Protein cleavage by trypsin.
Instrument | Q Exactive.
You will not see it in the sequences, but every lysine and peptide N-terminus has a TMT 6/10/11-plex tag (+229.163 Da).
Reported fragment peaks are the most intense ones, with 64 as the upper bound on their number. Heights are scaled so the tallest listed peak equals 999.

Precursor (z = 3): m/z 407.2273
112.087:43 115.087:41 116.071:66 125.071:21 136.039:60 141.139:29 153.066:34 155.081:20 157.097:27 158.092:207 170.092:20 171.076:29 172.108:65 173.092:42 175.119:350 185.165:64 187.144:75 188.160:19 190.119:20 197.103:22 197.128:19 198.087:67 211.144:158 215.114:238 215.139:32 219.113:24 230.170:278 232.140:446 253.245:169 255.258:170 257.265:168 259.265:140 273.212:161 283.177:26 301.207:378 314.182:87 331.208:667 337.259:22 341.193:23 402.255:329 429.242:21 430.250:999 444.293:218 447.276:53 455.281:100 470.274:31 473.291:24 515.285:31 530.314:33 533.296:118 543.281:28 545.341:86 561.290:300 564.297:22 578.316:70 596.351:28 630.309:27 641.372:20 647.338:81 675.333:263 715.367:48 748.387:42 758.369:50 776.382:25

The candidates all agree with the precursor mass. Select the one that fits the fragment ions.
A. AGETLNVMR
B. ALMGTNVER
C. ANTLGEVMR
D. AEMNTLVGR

Answer: D
b and y ions matched to peaks: 2 for A, 4 for B, 2 for C and 10 for D.

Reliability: 0.99
Peak annotations: 175.12 y(1) +R | 232.14 y(2) +G | 331.21 y(3) +V | 444.29 y(4) +L | 545.34 y(5) +T | 301.21 b(1) +A | 430.25 b(2) +E | 561.29 b(3) +M | 675.33 b(4) +N | 776.38 b(5) +T | 158.09 y(1)-NH3 | 215.11 y(2)-NH3 | 314.18 y(3)-NH3 | 641.37 y(6)-H2O | 543.28 b(3)-H2O | 758.37 b(5)-H2O | 273.21 a(1) | 402.26 a(2) | 533.30 a(3) | 647.34 a(4) | 748.39 a(5) | 157.10 internal VG | 187.14 internal TL-CO | 197.13 internal TL-H2O | 215.14 internal TL | 112.09 imm R-NH3 | 230.17 intact tag